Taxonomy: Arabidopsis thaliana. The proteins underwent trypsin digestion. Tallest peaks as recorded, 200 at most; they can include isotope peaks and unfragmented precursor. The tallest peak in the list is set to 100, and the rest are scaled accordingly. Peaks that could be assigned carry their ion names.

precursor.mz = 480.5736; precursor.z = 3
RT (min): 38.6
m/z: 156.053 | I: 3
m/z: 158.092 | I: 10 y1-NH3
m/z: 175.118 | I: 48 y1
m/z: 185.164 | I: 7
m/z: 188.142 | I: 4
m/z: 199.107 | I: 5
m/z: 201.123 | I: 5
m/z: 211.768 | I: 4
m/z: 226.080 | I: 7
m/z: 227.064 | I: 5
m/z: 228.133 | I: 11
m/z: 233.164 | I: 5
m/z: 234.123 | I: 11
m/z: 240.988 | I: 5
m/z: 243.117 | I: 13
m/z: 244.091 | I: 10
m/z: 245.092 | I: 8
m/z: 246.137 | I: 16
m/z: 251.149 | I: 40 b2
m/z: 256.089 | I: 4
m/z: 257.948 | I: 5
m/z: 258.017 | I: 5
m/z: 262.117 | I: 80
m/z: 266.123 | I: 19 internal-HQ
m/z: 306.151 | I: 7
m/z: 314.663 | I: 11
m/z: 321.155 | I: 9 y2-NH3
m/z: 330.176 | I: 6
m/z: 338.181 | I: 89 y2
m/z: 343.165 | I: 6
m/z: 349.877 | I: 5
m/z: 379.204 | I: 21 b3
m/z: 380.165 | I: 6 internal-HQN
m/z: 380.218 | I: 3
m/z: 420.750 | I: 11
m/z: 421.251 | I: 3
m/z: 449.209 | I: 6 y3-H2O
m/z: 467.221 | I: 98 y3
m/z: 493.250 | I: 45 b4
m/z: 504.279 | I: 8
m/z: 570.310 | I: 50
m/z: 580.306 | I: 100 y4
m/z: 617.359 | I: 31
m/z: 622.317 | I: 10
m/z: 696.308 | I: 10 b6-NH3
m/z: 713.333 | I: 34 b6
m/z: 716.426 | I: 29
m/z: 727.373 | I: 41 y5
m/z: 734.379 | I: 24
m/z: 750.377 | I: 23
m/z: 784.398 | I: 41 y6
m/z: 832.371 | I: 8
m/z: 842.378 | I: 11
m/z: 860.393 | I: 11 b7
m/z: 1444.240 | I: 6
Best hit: LHQNYGFIEYR
Estimated probability: 99%
Mods: none
Elemental formula: C67H94N18O18
Mass error: -0.3 ppm
Intensity explained: 57%
Cleavages seen: 9 of 10
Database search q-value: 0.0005
Specificity: one end was not made by the enzyme
Order taken from the database: L1-H2